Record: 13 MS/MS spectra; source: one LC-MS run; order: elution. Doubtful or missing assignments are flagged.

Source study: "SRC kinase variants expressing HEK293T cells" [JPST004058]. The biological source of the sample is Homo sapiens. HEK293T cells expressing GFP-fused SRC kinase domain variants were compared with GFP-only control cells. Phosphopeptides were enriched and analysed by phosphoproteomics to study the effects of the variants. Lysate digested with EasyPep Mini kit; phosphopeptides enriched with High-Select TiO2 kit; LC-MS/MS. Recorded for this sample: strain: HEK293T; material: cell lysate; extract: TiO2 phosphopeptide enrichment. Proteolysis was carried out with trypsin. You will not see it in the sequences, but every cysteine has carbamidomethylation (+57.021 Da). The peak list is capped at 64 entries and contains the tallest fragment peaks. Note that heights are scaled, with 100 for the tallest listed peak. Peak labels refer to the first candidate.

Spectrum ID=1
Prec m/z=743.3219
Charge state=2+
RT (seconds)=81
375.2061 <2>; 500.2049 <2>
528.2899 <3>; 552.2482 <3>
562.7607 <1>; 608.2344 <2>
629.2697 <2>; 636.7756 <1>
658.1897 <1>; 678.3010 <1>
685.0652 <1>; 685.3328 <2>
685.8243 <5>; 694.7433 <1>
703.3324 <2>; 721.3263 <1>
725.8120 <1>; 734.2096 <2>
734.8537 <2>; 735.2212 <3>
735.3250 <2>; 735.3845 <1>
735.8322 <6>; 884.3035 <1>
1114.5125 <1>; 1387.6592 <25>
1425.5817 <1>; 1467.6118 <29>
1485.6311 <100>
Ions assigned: 375.21 y3 +EAR, 528.29 b4, 552.25 y10-H3PO4 2+, 1485.63 p
Candidates, best first:
1) QRKDS[+79.9663]ASEEEAR (confidence 50%)
2) QRKDSAS[+79.9663]EEEAR (confidence 35%)
Localization is not certain.
Protein's organism: Homo sapiens

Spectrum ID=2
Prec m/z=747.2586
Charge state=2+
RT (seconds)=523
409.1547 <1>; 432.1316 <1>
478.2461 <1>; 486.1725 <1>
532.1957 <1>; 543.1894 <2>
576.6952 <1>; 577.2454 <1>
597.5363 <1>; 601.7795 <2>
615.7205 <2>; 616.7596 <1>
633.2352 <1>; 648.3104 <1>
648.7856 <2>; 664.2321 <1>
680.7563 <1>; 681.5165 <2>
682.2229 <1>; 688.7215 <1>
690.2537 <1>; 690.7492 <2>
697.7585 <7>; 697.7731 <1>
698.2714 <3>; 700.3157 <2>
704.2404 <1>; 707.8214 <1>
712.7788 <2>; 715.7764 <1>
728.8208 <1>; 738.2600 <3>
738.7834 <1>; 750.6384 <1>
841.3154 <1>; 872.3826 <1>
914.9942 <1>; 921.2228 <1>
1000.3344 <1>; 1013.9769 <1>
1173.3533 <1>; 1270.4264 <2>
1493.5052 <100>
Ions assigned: 1173.35 b10, 409.15 b4-H3PO4, 921.22 b8-H2O, 698.27 p-H3PO4 2+, 738.26 p-H2O 2+, 1493.51 p
Candidates, best first:
1) SHDS[+79.9663]DDSDYASSK (confidence 25%)
2) S[+79.9663]HDSDDSDYASSK (confidence 20%)
3) SHDSDDS[+79.9663]DYASSK (confidence 5%)
Localization is not certain.

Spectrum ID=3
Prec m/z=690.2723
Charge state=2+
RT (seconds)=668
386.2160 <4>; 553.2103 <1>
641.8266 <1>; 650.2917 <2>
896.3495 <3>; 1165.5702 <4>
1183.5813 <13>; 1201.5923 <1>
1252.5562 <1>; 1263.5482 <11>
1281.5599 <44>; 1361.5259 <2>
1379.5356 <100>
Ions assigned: 386.22 y4, 553.21 y5 +S[+79.9663], 896.35 b8-H3PO4, 1379.54 p
Candidates, best first:
1) TS[+79.9663]SSERVS[+79.9663]PGGR (confidence 20%)
2) TSS[+79.9663]SERVS[+79.9663]PGGR (confidence 15%)
3) TSSS[+79.9663]ERVS[+79.9663]PGGR (confidence 10%)
4) T[+79.9663]SSSERVS[+79.9663]PGGR (confidence 10%)
Localization is not certain.

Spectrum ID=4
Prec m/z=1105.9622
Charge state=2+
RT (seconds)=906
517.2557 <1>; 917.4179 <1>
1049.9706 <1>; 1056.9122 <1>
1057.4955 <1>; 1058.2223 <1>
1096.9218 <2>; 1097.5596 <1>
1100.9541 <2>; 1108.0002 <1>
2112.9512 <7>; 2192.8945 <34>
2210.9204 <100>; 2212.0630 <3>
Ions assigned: 517.26 y5, 2210.92 p
Candidates, best first:
1) QRGSETGSETHES[+79.9663]DLAPSDK (confidence 15%)
2) QRGS[+79.9663]ETGSETHESDLAPSDK (confidence 15%)
3) QRGSETGS[+79.9663]ETHESDLAPSDK (confidence 15%)
4) QRGSETGSET[+79.9663]HESDLAPSDK (confidence 5%)
Localization is not certain.

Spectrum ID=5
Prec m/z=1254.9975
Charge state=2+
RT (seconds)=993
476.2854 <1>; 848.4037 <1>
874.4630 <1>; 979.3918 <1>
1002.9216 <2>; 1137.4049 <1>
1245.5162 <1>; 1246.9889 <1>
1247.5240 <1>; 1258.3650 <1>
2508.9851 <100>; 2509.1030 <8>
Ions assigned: 476.29 y4, 848.40 y8, 2508.99 p
Candidates, best first:
1) NQSGATTSSGDTES[+79.9663]EEGEGETTVR (confidence 15%)
2) NQSGATTSS[+79.9663]GDTESEEGEGETTVR (confidence 10%)
3) NQSGATTS[+79.9663]SGDTESEEGEGETTVR (confidence 10%)
4) NQS[+79.9663]GATTSSGDTESEEGEGETTVR (confidence 5%)
Localization is not certain.

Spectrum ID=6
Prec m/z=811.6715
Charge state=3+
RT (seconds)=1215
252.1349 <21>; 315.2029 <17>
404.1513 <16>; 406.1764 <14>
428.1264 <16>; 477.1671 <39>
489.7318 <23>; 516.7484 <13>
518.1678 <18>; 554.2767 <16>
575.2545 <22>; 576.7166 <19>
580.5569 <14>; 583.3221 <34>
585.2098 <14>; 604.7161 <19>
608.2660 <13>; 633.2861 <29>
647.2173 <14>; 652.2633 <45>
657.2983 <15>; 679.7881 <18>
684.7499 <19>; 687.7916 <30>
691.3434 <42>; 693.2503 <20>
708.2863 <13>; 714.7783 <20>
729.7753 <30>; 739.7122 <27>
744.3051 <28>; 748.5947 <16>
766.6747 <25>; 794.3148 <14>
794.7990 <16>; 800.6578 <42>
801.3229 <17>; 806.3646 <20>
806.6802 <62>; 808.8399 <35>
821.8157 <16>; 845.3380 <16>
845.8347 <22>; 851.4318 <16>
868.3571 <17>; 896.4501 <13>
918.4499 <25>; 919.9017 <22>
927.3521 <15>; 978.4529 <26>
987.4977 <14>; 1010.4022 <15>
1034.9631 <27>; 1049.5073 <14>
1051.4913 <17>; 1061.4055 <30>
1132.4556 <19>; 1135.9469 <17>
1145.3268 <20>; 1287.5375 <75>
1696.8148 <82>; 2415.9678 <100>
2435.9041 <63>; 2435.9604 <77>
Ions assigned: 315.20 y3 +PAK, 691.34 y6 +QM[+15.9949]T, 978.45 y9 +EGT, 489.73 y9 2+, 1049.51 y10 +A, 633.29 y12 2+ +TD, 652.26 b5, 554.28 b5-H3PO4, 927.35 b17-NH3 2+
Candidates, best first:
1) RAS[+79.9663]WASENGETDAEGTQM[+15.9949]TPAK (confidence 85%)
PTMs: phosphorylation on S3 and oxidation on M18
Molecular formula: C95H150N29O42PS
Theoretical neutral mass: 2431.9951 Da
Protein's organism: Homo sapiens
Residues whose order the peaks leave open: R1-A5, S6-E10, T11-D12, E14-T16, Q17-T19, P20-K22

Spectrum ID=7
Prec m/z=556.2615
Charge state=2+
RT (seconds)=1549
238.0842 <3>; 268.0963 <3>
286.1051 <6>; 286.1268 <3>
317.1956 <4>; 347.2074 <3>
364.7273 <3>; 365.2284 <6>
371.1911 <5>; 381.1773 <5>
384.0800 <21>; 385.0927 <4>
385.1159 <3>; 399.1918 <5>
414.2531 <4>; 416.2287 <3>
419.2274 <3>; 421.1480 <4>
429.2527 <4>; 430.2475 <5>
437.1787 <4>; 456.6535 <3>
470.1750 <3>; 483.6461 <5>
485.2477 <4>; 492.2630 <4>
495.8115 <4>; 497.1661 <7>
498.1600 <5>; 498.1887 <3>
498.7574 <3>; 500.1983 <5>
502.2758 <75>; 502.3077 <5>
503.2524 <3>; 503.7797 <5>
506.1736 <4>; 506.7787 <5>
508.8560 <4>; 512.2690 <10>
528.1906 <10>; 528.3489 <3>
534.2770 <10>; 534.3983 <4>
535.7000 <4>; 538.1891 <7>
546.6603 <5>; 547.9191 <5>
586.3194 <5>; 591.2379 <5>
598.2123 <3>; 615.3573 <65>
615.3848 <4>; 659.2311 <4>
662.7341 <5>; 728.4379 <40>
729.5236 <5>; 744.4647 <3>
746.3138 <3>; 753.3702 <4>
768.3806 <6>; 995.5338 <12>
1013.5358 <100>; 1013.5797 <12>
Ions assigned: 317.20 y3 +AAR, 502.28 y5 +GQ, 615.36 y6 +L, 728.44 y7 +L, 364.73 y7 2+, 429.25 y8 2+ +E, 384.08 b3 +S[+79.9663]SE, 497.17 b4 +L, 485.25 y5-NH3, 286.11 b3-H3PO4, 399.19 b4-H3PO4, 512.27 b5-H3PO4, 768.38 b8-H3PO4
Candidates, best first:
1) S[+79.9663]SELLGQAAR (confidence 65%)
2) SS[+79.9663]ELLGQAAR (confidence 35%)
Localization is not certain.
Protein's organism: Homo sapiens

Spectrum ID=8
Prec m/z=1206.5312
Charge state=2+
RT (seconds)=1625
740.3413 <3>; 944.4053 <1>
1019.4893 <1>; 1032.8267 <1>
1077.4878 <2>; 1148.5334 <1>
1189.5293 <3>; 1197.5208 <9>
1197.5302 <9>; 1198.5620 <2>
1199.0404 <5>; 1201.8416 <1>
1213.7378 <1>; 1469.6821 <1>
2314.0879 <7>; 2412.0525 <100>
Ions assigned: 1469.68 y13, 1077.49 y19 2+, 1197.52 p-H2O 2+, 2412.05 p
Candidates, best first:
1) EEPLSEEEPCTSTAIAS[+79.9663]PEKK (confidence 45%)
2) EEPLSEEEPCTS[+79.9663]TAIASPEKK (confidence 10%)
Localization is not certain.

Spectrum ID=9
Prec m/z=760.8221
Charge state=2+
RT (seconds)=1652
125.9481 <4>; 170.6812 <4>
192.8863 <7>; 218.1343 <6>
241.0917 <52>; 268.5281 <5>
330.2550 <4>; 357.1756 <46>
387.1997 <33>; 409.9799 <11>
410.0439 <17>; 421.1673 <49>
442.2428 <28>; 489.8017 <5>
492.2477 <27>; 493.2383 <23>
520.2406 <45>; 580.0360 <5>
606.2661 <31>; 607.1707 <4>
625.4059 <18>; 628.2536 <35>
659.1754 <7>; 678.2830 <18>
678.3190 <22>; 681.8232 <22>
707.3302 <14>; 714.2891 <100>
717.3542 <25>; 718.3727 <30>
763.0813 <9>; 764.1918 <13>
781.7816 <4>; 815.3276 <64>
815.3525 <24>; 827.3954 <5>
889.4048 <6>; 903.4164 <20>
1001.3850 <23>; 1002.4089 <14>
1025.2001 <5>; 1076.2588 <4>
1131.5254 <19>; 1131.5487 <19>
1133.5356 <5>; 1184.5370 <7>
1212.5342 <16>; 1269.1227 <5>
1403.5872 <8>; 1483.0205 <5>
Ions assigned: 714.29 y6, 815.33 y7 +T, 421.17 b3 +YQE, 520.24 b4 +V, 442.24 y4-H3PO4, 717.35 y7-H3PO4, 903.42 y8-H3PO4, 1131.55 y10-H3PO4, 606.27 y10-H2O 2+, 492.25 a4, 357.18 int. QEV, 387.20 int. VWT
Candidates, best first:
1) YQEVWTSSTS[+79.9663]PR (confidence 75%)
2) YQEVWTSST[+79.9663]SPR (confidence 20%)
Localization is not certain.
Protein's organism: Homo sapiens

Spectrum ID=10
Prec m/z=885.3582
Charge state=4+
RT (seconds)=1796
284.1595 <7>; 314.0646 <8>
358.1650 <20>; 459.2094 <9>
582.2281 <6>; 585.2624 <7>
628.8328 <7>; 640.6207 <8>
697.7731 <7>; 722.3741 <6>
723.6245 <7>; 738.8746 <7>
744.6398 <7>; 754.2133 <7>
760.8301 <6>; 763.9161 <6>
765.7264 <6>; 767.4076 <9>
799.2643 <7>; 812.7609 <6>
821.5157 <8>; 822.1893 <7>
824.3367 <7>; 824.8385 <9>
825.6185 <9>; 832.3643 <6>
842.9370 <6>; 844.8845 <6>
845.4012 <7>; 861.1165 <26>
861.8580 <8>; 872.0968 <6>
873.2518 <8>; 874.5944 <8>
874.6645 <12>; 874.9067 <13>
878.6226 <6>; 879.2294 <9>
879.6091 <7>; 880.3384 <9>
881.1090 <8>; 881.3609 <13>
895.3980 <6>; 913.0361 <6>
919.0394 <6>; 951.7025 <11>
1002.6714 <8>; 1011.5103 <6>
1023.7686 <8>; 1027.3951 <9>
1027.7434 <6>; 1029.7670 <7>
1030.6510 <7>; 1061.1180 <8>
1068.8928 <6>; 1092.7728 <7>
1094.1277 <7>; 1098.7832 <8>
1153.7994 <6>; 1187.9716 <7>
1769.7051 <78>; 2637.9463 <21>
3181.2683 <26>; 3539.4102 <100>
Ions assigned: 844.88 y15 2+, 895.40 y16 2+ +T, 913.04 y23 3+, 1027.40 y26 3+ +DLD, 3181.27 y27 +T, 1098.78 y28 3+ +L, 824.34 y28 4+, 358.17 b3 +DEL, 459.21 b4 +T, 881.11 p-NH3 4+, 1769.71 p 2+, 881.36 p-NH3 4+ M+1
Candidates, best first:
1) DELTDLDQS[+79.9663]NVT[+79.9663]EETPEGEEHHPVADTENK (confidence 35%)
2) DELTDLDQS[+79.9663]NVTEET[+79.9663]PEGEEHHPVADTENK (confidence 15%)
3) DELTDLDQSNVT[+79.9663]EET[+79.9663]PEGEEHHPVADTENK (confidence 10%)
Localization is not certain.

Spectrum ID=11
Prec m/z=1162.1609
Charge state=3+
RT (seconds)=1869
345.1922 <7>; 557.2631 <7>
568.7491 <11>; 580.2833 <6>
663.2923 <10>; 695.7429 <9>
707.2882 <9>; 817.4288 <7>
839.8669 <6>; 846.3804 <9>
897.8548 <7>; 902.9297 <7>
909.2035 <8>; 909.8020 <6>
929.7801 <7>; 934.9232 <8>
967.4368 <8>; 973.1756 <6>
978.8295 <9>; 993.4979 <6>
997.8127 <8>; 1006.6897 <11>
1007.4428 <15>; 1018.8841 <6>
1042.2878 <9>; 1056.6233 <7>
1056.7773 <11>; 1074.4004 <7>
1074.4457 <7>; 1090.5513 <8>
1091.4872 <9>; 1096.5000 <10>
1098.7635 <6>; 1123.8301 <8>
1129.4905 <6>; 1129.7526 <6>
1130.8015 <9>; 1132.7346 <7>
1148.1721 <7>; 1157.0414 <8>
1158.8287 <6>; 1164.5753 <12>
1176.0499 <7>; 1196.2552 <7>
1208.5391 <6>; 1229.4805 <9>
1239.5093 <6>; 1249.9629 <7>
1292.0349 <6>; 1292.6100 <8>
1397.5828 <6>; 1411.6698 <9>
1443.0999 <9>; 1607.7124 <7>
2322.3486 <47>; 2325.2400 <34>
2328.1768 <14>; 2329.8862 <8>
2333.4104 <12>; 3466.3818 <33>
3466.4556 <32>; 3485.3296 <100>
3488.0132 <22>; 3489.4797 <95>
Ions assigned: 663.29 y5, 1007.44 y9, 568.75 y10 2+ +E, 846.38 y15 2+, 902.93 y16 2+ +L, 1018.88 b18 2+, 1239.51 b22 2+, 1208.54 y21-NH3 2+, 1074.40 b19-NH3 2+, 1129.49 p-H3PO4 3+
Candidates, best first:
1) S[+79.9663]RSAPDGGDEENQEQLQDQIAEGSSIEEEEK (confidence 40%)
2) SRS[+79.9663]APDGGDEENQEQLQDQIAEGSSIEEEEK (confidence 20%)
Localization is not certain.

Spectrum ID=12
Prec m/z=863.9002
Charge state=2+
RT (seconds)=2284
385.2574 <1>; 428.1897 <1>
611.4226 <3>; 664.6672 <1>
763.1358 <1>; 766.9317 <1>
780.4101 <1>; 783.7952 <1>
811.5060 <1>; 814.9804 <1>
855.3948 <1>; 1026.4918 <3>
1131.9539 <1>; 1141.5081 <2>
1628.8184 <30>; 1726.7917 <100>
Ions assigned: 385.26 y3 +LPR, 611.42 y5 +LL, 811.51 y7 +EA, 855.39 p-NH3 2+, 1726.79 p
Candidates, best first:
1) ARS[+79.9663]ES[+79.9663]PQEALLLPR (confidence 60%)

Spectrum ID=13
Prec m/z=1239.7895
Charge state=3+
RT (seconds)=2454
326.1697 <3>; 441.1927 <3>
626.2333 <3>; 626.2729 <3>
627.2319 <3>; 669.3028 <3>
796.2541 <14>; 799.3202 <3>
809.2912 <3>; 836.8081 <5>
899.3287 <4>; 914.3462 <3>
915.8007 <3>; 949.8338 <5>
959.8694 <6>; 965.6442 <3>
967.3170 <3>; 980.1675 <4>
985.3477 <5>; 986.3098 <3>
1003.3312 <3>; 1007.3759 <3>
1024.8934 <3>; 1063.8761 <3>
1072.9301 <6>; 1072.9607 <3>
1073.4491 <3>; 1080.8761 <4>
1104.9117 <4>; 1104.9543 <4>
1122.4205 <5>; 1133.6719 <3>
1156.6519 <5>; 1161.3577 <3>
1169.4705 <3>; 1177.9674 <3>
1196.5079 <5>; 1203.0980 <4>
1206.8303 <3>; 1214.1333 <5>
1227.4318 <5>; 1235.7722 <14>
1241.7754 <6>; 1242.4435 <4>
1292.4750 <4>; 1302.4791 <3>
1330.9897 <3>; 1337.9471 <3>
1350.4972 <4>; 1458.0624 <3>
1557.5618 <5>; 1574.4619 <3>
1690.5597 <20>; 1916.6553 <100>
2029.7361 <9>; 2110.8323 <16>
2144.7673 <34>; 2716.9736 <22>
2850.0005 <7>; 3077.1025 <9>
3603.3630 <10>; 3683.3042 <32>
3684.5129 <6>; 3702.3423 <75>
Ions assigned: 1003.33 y8, 796.25 y14 2+, 1690.56 y15 +V, 1916.66 y17 +PE, 2029.74 y18 +L, 2144.77 y19 +D, 1122.42 y20 2+ +V, 2716.97 y25, 626.23 b5, 1574.46 y14-NH3, 949.83 y17-H2O 2+, 1063.88 y19-H2O 2+, 326.17 int. DLP
Candidates, best first:
1) FSEMMNNM[+15.9949]GGDEDVDLPEVDGADDDS[+79.9663]QDSDDEK (confidence 55%)
2) FSEM[+15.9949]MNNMGGDEDVDLPEVDGADDDSQDS[+79.9663]DDEK (confidence 20%)
3) FSEM[+15.9949]MNNMGGDEDVDLPEVDGADDDS[+79.9663]QDSDDEK (confidence 5%)
4) FSEMM[+15.9949]NNMGGDEDVDLPEVDGADDDS[+79.9663]QDSDDEK (confidence 5%)
Localization is not certain.
Protein's organism: Homo sapiens